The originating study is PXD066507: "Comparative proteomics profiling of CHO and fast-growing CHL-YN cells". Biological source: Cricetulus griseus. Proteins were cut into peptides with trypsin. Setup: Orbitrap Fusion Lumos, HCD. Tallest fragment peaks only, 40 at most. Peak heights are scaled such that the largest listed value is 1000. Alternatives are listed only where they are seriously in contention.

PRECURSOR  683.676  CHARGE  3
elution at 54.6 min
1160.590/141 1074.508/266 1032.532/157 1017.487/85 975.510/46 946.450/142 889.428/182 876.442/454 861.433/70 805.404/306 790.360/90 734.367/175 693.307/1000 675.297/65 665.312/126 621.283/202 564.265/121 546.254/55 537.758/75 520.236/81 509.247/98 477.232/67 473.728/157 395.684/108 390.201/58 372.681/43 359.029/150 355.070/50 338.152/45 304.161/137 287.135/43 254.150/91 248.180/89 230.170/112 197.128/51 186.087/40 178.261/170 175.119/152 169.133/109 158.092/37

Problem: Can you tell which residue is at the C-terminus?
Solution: Arginine [R].

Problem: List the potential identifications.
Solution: (tmt)-C(cam)SSEPVGAGVAALTSEER [firm]

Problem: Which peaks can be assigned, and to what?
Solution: 175.119: y1 | 304.161: y2 | 520.236: y4 | 621.283: y5 | 734.367: y6 | 805.404: y7 | 876.442: y8 | 975.510: y9 | 1032.532: y10 | 1160.590: y12 | 390.201: b1 | 477.232: b2 | 564.265: b3 | 693.307: b4 | 790.360: b5 | 889.428: b6 | 946.450: b7 | 1017.487: b8 | 1074.508: b9 | 158.092: y1-NH3 | 287.135: y2-NH3 | 546.254: b3-H2O | 675.297: b4-H2O | 665.312: a4 | 861.433: a6 | 169.133: internal PV-CO | 186.087: internal GAG | 197.128: internal PV | 254.150: internal PVG | 230.170: tag ion

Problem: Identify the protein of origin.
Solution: Peroxisomal carnitine O-octanoyltransferase (H671_1g3423, A0A061IKE6), residues 420 to 437; number of other genes with the same peptide: 1.

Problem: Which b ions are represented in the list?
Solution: b1, b2, b3, b4, b5, b6, b7, b8 and b9.

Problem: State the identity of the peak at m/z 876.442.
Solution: mz=876.442; ion=y8; description=the last 8 residues (AALTSEER), charge 1+

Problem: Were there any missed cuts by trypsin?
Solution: No.